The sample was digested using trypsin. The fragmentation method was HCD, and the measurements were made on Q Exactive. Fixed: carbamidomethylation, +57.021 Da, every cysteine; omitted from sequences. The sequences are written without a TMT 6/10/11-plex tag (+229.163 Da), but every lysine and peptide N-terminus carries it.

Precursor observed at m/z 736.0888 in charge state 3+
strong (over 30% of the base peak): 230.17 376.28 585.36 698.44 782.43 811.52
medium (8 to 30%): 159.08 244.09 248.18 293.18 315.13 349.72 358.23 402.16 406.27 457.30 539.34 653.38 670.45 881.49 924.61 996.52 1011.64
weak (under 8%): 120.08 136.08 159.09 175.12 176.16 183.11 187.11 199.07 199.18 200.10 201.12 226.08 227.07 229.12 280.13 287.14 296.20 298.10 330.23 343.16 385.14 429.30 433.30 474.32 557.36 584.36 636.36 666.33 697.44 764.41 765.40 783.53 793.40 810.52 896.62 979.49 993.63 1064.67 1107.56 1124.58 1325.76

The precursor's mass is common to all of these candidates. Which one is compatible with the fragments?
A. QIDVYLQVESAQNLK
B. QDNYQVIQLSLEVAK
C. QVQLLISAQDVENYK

C.

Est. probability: 99%
Fragment ions: {"y1": 376.28, "y2": 539.34, "y3": 653.38, "y4": 782.43, "y5": 881.49, "y6": 996.52, "y7": 1124.58, "b1": 358.23, "b2": 457.30, "b3": 585.36, "b4": 698.44, "b5": 811.52, "b6": 924.61, "b7": 1011.64, "b10": 1325.76, "y3-NH3": 636.36, "y4-H2O": 764.41, "y4-NH3": 765.40, "y6-NH3": 979.49, "y7-NH3": 1107.56, "b7-H2O": 993.63, "b8-H2O": 1064.67, "a1": 330.23, "a2": 429.30, "a3": 557.36, "a4": 670.45, "a5": 783.53, "a6": 896.62, "int. SA": 159.08, "int. IS-H2O": 183.11, "int. AQ": 200.10, "int. IS": 201.12, "int. VE": 229.12, "int. QD": 244.09, "int. SAQ": 287.14, "int. AQD": 315.13, "int. QDV": 343.16, "int. SAQD": 402.16, "Y immonium": 136.08, "tag ion": 230.17}